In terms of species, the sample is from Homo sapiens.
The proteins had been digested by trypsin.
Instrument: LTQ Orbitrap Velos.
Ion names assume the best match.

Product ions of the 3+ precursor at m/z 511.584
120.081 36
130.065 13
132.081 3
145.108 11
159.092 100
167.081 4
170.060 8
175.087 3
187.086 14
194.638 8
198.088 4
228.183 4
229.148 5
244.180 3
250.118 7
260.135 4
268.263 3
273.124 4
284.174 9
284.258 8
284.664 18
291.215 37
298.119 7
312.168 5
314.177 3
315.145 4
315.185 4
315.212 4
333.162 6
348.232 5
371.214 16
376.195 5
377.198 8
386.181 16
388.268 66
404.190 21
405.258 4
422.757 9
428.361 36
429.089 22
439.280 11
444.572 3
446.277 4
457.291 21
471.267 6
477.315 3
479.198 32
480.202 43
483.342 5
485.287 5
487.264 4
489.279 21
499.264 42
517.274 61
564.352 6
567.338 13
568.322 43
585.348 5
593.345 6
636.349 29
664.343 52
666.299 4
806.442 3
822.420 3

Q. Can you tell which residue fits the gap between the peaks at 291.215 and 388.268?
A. A residue mass of 97.053, that of proline (P), matches the observed gap of 97.053.

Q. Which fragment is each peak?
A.
120.081	imm(F)
145.108	tag ion
159.092	imm(W)
194.638	y2^2
229.148	y3-H3PO4^2
260.135	b1
291.215	y1
315.145	internal WQ
333.162	y4-H2O^2
376.195	a3
386.181	b3-H2O
388.268	y2
404.190	b3
457.291	y3-H3PO4
489.279	a4
499.264	b4-H2O
517.274	b4
585.348	y4-H3PO4
636.349	a5
664.343	b5
666.299	y4-NH3

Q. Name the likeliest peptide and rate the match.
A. [+144.1021]-DGSLFWQS[+79.9663]PK[+144.1021] 99%

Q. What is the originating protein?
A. Ubiquitin-like modifier-activating enzyme 6 (UBA6, A0AVT1), residues 730 to 739.

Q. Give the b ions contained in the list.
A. b1, b3, b4 and b5.

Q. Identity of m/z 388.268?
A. Ion: y2. m/z: 388.268. Corresponds to the last 2 residues (PK), charge 1+.